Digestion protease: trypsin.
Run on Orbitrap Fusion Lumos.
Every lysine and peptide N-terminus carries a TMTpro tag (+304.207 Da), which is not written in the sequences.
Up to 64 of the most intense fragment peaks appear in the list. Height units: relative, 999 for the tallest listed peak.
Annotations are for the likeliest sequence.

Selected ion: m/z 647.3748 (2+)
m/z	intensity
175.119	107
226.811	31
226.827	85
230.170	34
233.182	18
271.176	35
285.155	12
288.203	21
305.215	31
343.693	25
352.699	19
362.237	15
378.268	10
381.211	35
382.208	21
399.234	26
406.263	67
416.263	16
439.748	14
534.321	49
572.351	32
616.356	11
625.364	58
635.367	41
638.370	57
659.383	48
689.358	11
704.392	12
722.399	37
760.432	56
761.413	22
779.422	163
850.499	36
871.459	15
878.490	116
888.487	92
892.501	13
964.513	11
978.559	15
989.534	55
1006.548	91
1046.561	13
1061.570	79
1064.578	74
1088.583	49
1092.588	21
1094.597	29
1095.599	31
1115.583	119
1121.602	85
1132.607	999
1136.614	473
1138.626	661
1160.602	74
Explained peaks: 175.12 is y1, 288.20 is y2, 416.26 is y3, 572.35 is y5, 659.38 is y6, 760.43 is y7, 888.49 is y8, 406.26 is b1, 534.32 is b2, 635.37 is b3, 722.40 is b4, 779.42 is b5, 878.49 is b6, 1006.55 is b7, 271.18 is y2-NH3, 399.23 is y3-NH3, 871.46 is y8-NH3, 704.39 is b4-H2O, 761.41 is b5-H2O, 378.27 is a1, 850.50 is a6, 978.56 is a7, 638.37 is prec-H2O++, 285.16 is int GVQ, 305.22 is tag ion
Best match: TQTSGVQIR
Posterior probability: 99%
Next best: -
Mods: only the fixed ones
Bonds covered: 8 of 8
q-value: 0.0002
Measured neutral mass: 1292.735 Da
Residues the ladder does not order: none